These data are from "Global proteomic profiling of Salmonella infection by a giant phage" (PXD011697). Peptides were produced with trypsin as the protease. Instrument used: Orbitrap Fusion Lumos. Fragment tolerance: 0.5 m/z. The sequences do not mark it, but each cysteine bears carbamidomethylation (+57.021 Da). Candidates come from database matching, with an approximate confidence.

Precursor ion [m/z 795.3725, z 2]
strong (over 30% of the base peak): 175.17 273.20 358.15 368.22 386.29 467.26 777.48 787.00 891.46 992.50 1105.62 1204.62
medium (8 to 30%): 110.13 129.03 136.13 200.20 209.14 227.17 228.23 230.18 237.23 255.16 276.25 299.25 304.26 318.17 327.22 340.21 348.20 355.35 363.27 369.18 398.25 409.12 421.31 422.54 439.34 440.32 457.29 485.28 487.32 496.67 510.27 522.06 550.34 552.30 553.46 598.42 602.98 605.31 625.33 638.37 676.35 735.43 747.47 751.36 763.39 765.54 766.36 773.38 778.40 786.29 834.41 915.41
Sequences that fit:
1. REEESAAAAEIEER, very likely, 90%
PTMs: none; Intensity explained: 11%; Bond coverage: 4 of 13; Stretches of unproven order: R1-A7, E10-E12
Annotated peaks: 175.17 is y1, 304.26 is y2, 398.25 is b3-NH3, 786.29 is precursor-H2O++, 129.03 is a1, 915.41 is b9, 773.38 is b7